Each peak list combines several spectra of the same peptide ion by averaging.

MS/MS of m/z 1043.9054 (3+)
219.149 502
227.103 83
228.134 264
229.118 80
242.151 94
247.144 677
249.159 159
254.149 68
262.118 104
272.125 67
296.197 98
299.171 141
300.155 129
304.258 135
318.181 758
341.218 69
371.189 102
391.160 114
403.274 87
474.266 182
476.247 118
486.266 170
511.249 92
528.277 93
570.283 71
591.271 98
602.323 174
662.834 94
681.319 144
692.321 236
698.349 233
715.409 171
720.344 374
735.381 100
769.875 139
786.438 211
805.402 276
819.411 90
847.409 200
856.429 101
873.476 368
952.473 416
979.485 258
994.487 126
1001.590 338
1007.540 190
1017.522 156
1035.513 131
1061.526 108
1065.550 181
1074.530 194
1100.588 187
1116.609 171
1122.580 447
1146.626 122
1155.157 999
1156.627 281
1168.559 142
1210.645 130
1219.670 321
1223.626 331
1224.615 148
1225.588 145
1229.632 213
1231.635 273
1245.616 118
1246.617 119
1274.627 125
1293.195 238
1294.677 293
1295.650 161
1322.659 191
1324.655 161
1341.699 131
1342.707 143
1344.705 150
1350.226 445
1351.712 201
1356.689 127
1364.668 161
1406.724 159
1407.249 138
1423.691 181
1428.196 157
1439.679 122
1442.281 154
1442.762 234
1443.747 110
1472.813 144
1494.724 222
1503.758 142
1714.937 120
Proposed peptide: FVAINFEPVVGEILEKIDDGQMGVILKR
Estimated confidence: very high, 99%
Mods: none; Cleavages seen: 14 of 27; Order not fixed by the main ion series: F1-V2, P8-V9, G11-I13, L14-E15, G20-R28
Identified fragments: y9 at 1001.590, y11 at 1231.635, y12 at 1344.705, y13 at 1472.813, y15 at 1714.937, y21^2 at 1155.157, y22^2 at 1219.670, y23^2 at 1293.195, y24^2 at 1350.226, y25^2 at 1406.724, y26^2 at 1442.281, b2 at 247.144, b3 at 318.181, b9 at 1017.522, b10 at 1116.609, b18^2 at 1007.540, y21-NH3^2 at 1146.626, y22-H2O^2 at 1210.645, y24-NH3^2 at 1341.699, b5-NH3 at 528.277, b11-NH3 at 1156.627, a2 at 219.149, int PVV at 296.197, int AIN at 299.171, int GEI at 300.155, int NFE at 391.160, y25^2 isotope at 1407.249, y26^2 isotope at 1442.762

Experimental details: Organism(s): Escherichia coli. Fragmentation method: HCD.